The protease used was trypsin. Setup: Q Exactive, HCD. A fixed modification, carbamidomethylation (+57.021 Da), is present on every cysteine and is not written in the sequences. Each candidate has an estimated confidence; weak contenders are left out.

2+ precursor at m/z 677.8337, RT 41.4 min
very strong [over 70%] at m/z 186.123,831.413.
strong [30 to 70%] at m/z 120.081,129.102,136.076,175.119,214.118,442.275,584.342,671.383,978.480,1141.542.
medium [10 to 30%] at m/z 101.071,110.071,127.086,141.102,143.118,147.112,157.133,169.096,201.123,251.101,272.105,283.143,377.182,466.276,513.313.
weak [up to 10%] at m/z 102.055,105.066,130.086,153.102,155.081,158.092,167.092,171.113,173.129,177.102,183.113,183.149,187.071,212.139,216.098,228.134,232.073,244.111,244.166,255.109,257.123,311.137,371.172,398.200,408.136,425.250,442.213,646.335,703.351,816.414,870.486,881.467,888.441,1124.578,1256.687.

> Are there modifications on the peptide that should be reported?
Negative.

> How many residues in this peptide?
It has 12 residues.

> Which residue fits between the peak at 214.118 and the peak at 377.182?
Observed difference: 163.064. Matching residue: tyrosine (Y). Residue mass: 163.063.

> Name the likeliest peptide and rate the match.
1. NVYFCSAAPAVR | 0.99

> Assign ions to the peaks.
F immonium: 120.081
Y immonium: 136.076
int(AP-28): 141.102
int(AV-28): 143.118
y1-17: 158.092
int(AP): 169.096
int(AV): 171.113
y1: 175.119
a2: 186.123
b2: 214.118
int(YF-28): 283.143
int(YF): 311.137
b3: 377.182
y4-17: 425.250
y4: 442.275
y5: 513.313
y7: 671.383
y8: 831.413
y9: 978.480
y10: 1141.542

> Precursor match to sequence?
The calculated m/z is 677.8323, so the error is +2.1 ppm.

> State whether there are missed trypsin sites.
There are none.

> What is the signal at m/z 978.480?
m/z 978.480 = y9; the last 9 residues (FCSAAPAVR), charge 1+.